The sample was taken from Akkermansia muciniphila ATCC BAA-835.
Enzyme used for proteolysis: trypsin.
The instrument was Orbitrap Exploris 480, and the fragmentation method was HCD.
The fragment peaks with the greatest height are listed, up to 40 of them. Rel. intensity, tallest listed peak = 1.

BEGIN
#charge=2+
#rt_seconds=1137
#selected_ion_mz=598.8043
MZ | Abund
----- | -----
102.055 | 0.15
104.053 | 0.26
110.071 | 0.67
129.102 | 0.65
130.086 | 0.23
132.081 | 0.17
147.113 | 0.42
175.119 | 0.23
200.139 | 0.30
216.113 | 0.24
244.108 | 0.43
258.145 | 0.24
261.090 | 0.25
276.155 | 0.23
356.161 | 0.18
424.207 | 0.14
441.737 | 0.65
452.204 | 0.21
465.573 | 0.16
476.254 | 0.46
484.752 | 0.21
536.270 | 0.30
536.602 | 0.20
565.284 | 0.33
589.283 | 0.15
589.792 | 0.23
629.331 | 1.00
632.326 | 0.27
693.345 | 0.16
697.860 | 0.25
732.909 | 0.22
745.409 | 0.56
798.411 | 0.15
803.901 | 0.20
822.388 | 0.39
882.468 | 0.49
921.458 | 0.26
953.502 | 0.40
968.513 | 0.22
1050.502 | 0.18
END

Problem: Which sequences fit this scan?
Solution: GWAHLQEVEK
Estimated confidence: near certain
Runners-up: none

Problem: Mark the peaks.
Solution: E immonium = 102.055, H immonium = 110.071, y1-H2O = 129.102, y1-NH3 = 130.086, y1 = 147.113, a2 = 216.113, b2 = 244.108, y2-H2O = 258.145, y2 = 276.155, a4 = 424.207, y7^2+ = 441.737, b4 = 452.204, b5 = 565.284, y5 = 632.326, b6 = 693.345, y6 = 745.409, b7 = 822.388, y7 = 882.468, b8 = 921.458, y8 = 953.502, b9 = 1050.502

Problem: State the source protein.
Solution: methylmalonyl-CoA mutase (Amuc_1983, B2UNS8), residues 411 to 420.